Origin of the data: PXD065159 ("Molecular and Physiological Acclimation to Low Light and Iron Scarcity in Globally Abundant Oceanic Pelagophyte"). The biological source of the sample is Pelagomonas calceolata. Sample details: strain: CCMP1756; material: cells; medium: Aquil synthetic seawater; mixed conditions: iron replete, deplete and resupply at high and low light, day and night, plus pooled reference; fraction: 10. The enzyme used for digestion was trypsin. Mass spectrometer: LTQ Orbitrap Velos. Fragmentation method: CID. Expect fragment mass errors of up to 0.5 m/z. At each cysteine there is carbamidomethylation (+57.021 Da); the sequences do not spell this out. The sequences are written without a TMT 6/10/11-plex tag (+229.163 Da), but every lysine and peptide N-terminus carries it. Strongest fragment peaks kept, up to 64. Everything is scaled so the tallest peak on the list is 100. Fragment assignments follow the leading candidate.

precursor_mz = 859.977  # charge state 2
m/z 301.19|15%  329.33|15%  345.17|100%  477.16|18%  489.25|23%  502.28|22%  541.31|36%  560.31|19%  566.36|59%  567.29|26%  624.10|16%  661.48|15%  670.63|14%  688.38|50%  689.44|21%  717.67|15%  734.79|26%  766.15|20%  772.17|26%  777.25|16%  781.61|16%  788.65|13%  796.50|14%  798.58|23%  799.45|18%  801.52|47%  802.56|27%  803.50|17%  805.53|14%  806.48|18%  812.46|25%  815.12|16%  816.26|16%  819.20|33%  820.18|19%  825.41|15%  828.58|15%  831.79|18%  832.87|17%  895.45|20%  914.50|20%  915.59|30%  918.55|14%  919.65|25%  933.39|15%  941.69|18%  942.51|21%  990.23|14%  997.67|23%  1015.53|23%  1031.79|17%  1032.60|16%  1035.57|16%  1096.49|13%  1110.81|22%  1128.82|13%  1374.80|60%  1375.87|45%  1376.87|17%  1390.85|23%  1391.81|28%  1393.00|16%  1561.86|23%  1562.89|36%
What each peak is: y3 at 345.17, y7 at 805.53, y8 at 918.55, y9 at 1031.79, y12 at 1390.85, b1 at 329.33, b2 at 489.25, b3 at 560.31, b4 at 688.38, b5 at 801.52, b6 at 914.50, b7 at 1015.53, b8 at 1128.82, b10 at 1374.80, b7-H2O at 997.67, b8-H2O at 1110.81, a1 at 301.19, b4 M+1 at 689.44, b5 M+1 at 802.56, b10 M+1 at 1375.87
Peptide candidates:
1. VCAQLLTLMDGLR, very strong
Formula: C71[13C]4H132N19[15N]O21S2; Theoretical neutral mass: 1717.9422 Da; Explained intensity: 39%; Bonds covered: 9 of 12; Neutral mass: 1717.939 Da